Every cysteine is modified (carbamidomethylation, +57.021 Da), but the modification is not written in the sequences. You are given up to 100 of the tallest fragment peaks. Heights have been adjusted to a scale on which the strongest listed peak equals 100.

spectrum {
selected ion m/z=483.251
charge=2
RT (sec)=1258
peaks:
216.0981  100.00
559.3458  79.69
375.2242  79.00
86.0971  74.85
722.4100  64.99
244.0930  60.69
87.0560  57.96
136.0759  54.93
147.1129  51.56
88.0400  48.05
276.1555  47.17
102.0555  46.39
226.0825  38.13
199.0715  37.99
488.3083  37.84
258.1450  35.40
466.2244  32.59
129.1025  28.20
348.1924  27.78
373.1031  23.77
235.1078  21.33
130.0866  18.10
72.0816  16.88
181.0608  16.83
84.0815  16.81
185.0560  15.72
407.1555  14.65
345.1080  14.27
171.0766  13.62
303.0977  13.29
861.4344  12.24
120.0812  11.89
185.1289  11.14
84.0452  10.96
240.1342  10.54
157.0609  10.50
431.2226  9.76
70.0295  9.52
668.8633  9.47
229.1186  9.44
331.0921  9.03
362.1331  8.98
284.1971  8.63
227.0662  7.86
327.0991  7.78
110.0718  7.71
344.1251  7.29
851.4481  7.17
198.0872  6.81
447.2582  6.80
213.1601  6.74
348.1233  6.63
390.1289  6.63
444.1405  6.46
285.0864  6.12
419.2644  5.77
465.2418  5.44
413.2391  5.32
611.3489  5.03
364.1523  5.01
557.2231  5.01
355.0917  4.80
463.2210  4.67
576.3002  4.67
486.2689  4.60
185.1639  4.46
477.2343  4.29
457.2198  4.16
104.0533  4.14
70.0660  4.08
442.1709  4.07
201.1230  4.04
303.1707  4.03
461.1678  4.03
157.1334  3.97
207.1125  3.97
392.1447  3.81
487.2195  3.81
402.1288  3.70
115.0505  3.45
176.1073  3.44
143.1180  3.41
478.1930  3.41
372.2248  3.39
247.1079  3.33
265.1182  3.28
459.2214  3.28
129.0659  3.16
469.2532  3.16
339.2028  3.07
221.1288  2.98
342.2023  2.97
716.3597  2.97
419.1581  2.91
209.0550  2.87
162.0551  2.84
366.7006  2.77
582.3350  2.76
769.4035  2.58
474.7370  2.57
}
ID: NEYAIVEK
Assignment confidence: confident, 99%
Formula: C43H68N10O15; Calculated monoisotopic mass: 964.4866 Da; Share of listed intensity explained: 69%; Backbone bonds with an ion: 7 of 7; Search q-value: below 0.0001
Labelled peaks:
mz,ion
216.10,a2+
559.35,y5+
375.22,y3+
86.10,immonium L/I
722.41,y6+
244.09,b2+
87.06,a1+
136.08,immonium Y
147.11,y1+
276.16,y2+
102.06,immonium E
226.08,b2-H2O+
488.31,y4+
258.15,y2-H2O+
129.10,y1-H2O+
348.19,int YAI
235.11,int YA
130.09,y1-NH3+
72.08,immonium V
84.08,immonium K-NH3
407.16,b3+
185.13,int AI
84.05,immonium E-H2O
229.12,int VE
284.20,int AIV
227.07,b2-NH3+
851.45,y7+
447.26,int YAIV
213.16,int IV
390.13,b3-NH3+
413.24,int AIVE
364.15,int EYA
185.16,int IV-CO
477.23,int EYAI
201.12,int VE-CO
461.17,b4-NH3+
157.13,int AI-CO
207.11,int YA-CO
478.19,b4+
342.20,int IVE
474.74,parent-NH3++

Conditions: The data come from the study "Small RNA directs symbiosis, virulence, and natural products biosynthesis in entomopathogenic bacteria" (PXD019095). The sample was obtained from Photorhabdus laumondii. The study examines how the Hfq-dependent small RNA ArcZ controls specialized metabolite production in entomopathogenic bacteria by base-pairing with the mRNA of the repressor HexA. Label-free proteomics of bacterial cell pellets was used alongside transcriptomics to describe the regulon. Proteolytic enzyme: trypsin. The spectra were recorded on Q Exactive.